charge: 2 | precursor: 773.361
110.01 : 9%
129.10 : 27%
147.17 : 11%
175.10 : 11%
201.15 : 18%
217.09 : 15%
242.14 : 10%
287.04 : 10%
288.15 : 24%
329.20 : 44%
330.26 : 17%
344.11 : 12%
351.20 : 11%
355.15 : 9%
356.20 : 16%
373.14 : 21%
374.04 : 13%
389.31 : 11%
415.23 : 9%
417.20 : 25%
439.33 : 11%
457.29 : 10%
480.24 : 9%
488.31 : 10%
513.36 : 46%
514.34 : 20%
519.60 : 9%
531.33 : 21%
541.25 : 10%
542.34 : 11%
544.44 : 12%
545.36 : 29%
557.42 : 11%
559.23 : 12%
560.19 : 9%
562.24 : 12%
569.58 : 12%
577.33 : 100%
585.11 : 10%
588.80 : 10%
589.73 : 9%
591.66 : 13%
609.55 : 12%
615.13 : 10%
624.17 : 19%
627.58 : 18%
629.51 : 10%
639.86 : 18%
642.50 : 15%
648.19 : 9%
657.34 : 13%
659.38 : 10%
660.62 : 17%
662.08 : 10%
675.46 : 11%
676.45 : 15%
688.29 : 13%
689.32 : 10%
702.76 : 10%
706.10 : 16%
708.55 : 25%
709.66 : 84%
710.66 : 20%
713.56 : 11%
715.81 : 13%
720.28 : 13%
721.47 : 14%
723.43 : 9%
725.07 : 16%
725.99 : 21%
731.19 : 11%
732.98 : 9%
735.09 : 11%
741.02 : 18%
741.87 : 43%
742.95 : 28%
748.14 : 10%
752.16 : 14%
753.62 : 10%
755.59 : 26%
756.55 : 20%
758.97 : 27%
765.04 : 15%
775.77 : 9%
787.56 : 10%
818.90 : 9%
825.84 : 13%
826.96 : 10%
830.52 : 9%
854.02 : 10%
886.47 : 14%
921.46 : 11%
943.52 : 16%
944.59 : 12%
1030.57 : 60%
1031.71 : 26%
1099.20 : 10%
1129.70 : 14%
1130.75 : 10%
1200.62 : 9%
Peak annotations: 175.10 -> y1, 217.09 -> b2, 288.15 -> b3, 329.20 -> y3, 417.20 -> b4, 439.33 -> y4-18, 457.29 -> y4, 488.31 -> a5, 544.44 -> y5, 657.34 -> y6, 886.47 -> y8, 943.52 -> y9, 944.59 -> y9 M+1, 1030.57 -> y10, 1031.71 -> y10 M+1, 1129.70 -> y11, 1130.75 -> y11 M+1, 1200.62 -> b12-17
Putative peptide: TDAEVSGDNLSQPGR
ID confidence: 99%
Mods: none
Explained intensity: 20%
Backbone bonds with an ion: 11 of 14
Source protein: Uncharacterized protein (TGME49_232080, S8GK56)
Protein positions: 5334-5348
Organism: Toxoplasma gondii
Neutral mass: 1544.707 Da

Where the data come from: Biological source: Toxoplasma gondii. The digest was prepared with trypsin. MS used: Orbitrap Eclipse. Fragment m/z values are accurate only to about 0.5.